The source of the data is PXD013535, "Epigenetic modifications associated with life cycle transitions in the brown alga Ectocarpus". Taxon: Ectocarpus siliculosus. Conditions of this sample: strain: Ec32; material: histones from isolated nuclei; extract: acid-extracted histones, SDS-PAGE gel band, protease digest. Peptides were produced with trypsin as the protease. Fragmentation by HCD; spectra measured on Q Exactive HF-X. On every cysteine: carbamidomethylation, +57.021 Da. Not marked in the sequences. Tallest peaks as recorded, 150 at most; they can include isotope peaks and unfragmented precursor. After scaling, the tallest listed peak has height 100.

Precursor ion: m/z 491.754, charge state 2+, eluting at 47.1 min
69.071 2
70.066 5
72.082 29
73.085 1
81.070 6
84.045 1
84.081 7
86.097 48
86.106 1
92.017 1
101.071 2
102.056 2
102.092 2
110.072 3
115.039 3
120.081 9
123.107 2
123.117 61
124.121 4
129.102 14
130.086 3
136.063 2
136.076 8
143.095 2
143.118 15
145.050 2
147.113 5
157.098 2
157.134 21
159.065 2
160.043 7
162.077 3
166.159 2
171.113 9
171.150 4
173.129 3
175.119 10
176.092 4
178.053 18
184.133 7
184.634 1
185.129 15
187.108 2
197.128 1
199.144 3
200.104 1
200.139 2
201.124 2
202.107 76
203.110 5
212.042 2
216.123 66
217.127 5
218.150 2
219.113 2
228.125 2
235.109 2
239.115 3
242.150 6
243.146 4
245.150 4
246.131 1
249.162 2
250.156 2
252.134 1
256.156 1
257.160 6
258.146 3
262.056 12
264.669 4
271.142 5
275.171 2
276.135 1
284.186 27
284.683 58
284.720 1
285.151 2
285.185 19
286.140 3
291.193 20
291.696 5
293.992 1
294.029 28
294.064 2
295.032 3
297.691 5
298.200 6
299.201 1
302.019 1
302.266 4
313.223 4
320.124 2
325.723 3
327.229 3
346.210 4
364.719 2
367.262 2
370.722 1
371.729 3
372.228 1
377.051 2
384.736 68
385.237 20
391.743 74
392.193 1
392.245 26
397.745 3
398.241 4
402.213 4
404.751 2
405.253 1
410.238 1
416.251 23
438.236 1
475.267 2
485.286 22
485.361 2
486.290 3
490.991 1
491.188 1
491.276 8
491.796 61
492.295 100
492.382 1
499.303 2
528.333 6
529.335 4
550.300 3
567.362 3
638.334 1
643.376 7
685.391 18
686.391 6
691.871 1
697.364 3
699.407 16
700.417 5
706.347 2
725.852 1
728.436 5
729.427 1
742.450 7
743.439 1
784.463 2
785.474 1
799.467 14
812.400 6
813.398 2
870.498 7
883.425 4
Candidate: VADFGFAQK
Chance of being right: 90%
Modified residues: none
Formula: C46H67N11O13
Calculated monoisotopic mass: 981.4920 Da
Share of listed intensity explained: 10%
Backbone bonds with an ion: 7 of 8
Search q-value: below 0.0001
Precursor neutral mass: 981.493 Da
Residues the ladder does not order: G5-F6
Fragment ions: imm. V = 72.082; imm. V 13C = 73.085; imm. Q-NH3 = 84.045; imm. K-NH3 = 84.081; imm. Q = 101.071; imm. F = 120.081; y1-H2O = 129.102; y1-NH3 = 130.086; a2 = 143.118; y1 = 147.113; b2 = 171.113; y2-H2O = 257.160; a3 = 258.146; y2 = 275.171; b3 = 286.140; y3 = 346.210; y4-H2O = 475.267; y5 = 550.300; y6 = 697.364; y7 = 812.400; y7 13C = 813.398; y8 = 883.425